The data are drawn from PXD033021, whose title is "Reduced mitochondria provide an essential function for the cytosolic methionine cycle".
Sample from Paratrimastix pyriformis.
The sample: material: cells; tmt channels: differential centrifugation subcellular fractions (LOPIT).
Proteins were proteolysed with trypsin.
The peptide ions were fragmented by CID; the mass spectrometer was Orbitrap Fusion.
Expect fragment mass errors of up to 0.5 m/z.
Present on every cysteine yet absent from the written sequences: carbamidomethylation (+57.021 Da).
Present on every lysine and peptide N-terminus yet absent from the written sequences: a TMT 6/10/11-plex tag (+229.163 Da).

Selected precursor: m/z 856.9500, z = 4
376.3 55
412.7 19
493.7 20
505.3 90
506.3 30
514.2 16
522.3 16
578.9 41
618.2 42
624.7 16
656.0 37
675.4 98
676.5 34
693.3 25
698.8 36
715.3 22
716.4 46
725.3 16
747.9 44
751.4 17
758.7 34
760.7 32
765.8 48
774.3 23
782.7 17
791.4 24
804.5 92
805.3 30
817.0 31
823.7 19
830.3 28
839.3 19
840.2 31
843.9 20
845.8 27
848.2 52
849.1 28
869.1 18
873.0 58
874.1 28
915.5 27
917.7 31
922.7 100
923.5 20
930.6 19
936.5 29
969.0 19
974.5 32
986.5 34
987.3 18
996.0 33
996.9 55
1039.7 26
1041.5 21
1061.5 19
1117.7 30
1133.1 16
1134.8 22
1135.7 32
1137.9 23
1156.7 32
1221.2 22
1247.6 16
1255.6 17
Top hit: VANAACVAGIQM[+15.9949]VDVVFSTLDDVEGLEK 90%
Formula: C143[13C]8H248N34[15N]2O49S2 | Calculated monoisotopic mass: 3423.7671 Da | Mass error: +1.1 ppm | Explained intensity: 40% | Cleavages seen: 13 of 27 | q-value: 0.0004 | Species: Paratrimastix pyriformis | Measured neutral mass: 3423.771 Da
Peaks accounted for: y1 = 376.3; y2 = 505.3; y3 = 618.2; y4 = 675.4; y5 = 804.5; y12++ = 791.4; y21++ = 1255.6; b3 = 514.2; b7 = 915.5; b8 = 986.5; b10 = 1156.7; b15++ = 873.0; b16++ = 922.7; b17++ = 996.0; b18++ = 1039.7; y2 isotope = 506.3; y4 isotope = 676.5; y5 isotope = 805.3